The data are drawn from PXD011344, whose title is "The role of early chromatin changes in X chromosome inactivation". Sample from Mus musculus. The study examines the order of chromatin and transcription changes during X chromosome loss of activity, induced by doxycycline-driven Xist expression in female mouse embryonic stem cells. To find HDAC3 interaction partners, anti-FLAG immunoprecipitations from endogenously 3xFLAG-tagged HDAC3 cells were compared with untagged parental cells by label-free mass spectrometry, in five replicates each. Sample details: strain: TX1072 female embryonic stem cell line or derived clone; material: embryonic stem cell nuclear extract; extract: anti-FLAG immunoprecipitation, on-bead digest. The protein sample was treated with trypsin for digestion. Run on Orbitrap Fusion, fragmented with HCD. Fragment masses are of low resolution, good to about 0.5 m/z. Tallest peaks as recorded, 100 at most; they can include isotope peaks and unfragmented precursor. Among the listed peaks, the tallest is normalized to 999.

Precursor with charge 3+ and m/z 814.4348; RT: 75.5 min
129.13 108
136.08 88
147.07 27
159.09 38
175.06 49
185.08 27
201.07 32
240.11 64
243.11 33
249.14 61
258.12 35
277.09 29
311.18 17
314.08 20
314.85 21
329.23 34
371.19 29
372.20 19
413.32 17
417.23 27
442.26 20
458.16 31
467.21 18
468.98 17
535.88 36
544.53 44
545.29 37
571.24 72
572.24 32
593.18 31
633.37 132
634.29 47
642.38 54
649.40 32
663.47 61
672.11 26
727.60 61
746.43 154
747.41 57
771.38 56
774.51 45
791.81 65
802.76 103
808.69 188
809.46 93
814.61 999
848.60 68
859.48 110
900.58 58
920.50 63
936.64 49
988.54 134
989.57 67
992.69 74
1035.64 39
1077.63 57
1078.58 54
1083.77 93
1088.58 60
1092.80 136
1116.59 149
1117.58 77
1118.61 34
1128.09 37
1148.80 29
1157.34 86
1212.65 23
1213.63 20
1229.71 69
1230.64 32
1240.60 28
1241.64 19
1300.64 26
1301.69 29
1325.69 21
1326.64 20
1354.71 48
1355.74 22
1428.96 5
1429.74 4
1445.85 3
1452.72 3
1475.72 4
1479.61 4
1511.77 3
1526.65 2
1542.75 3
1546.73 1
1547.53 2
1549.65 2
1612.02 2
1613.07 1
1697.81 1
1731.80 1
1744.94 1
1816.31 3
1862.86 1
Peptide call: KEAELAEKNQALQELISELER
Reliability: high
Chemical formula: C104H177N29O38
Calculated monoisotopic mass: 2440.2809 Da
Mass error: +0.7 ppm
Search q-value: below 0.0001
Organism: Mus musculus
Observed mass: 2440.283 Da
Stretches of unproven order: L5-A6, S17-E18, L19-E20
Annotated peaks:
175.06  y1
240.11  b2-H2O
258.12  b2
311.18  b3-H2O
329.23  b3
417.23  y3
458.16  b4
633.37  y5
634.29  y5 13C
642.38  b6
663.47  b12++
727.60  b13++
746.43  y6
747.41  y6 13C
771.38  b7
791.81  b14++
808.69  parent-H2O+++
848.60  b15++
859.48  y7
900.58  y15++
988.54  y8
989.57  y8 13C
992.69  y17++
1092.80  y19++
1116.59  y9
1117.58  y9 13C
1157.34  y20++
1212.65  b11
1213.63  b11 13C
1229.71  y10
1230.64  y10 13C
1300.64  y11
1325.69  b12
1326.64  b12 13C
1428.96  y12
1542.75  y13